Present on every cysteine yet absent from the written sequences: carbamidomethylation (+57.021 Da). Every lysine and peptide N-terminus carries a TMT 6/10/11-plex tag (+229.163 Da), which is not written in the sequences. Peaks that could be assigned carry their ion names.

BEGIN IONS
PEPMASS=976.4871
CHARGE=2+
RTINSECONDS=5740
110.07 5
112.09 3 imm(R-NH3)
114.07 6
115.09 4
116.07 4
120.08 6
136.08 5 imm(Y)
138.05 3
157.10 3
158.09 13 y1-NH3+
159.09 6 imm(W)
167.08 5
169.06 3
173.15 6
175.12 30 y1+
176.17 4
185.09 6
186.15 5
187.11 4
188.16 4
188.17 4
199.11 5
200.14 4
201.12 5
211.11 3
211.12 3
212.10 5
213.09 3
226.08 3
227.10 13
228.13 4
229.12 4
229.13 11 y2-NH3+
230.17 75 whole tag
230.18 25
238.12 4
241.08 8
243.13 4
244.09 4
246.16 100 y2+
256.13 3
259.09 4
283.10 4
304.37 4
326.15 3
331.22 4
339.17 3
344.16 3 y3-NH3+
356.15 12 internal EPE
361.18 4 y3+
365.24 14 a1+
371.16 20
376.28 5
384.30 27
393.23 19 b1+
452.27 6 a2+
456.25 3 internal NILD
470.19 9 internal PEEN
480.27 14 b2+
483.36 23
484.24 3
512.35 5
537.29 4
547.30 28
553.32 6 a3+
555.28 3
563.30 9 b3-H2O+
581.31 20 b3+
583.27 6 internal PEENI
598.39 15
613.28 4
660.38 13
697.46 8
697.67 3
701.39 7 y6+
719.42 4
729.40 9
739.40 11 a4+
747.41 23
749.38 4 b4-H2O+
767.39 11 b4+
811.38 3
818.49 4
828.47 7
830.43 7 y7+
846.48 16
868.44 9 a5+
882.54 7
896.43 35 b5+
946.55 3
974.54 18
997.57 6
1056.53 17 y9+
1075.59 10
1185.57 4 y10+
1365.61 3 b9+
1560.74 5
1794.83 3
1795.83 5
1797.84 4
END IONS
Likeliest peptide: YSTWEPEENILDAR (firm)
Mods: only the fixed ones
Calculated monoisotopic mass: 1950.9526 Da
Precursor error: +3.6 ppm
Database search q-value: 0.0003
Species: Homo sapiens
Residues whose order the peaks leave open: P6-E7

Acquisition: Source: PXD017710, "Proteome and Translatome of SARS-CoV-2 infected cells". Sampled organism(s): Homo sapiens. The peptides result from digestion with trypsin. Instrument: Q Exactive HF; fragmentation: HCD.